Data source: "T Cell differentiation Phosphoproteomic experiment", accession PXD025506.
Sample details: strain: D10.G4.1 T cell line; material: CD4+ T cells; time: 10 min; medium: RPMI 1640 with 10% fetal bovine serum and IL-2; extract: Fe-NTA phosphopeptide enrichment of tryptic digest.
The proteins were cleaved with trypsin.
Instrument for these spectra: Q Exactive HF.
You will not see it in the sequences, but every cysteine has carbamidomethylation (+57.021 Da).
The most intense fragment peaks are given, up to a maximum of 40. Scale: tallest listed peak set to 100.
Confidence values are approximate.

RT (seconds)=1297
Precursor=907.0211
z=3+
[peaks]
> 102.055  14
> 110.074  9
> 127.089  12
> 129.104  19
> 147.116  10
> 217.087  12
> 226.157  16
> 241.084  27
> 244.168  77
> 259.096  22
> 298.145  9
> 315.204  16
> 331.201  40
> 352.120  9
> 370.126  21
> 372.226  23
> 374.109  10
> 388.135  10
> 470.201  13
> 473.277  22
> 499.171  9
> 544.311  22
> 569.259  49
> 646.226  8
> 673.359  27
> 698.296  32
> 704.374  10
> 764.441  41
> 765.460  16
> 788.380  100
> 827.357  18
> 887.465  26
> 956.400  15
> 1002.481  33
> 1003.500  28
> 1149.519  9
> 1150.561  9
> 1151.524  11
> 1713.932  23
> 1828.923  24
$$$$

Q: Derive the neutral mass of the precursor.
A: The m/z less the proton mass (1.00728), all multiplied by 3, is 2718.041 Da.

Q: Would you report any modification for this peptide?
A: Yes, phosphorylation on S4 and oxidation on M14.

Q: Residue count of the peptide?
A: Peptide length = 24 residues.

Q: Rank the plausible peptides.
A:
#1 GDLS(ph)DVEEEEEEEM(ox)DVDEATGAPK - 0.99

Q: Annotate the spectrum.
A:
102.055 imm(E)
129.104 y1-H2O
147.116 y1
226.157 y2-H2O
241.084 internal EE-H2O
244.168 y2
259.096 internal EE
315.204 y3
370.126 internal EEE-H2O
372.226 y4
388.135 internal EEE
470.201 b5-H3PO4
473.277 y5
544.311 y6
569.259 b6-H3PO4
673.359 y7
698.296 b7-H3PO4
788.380 y8
827.357 b8-H3PO4
887.465 y9
956.400 b9-H3PO4
1002.481 y10
1149.519 y11

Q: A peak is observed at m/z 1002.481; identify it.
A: m/z 1002.481 represents y10, namely the last 10 residues (DVDEATGAPK), charge 1+.

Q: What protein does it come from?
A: Paired amphipathic helix protein Sin3a (Sin3a, Q60520), residues 830 to 853.

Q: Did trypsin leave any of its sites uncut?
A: Missed cleavages: none.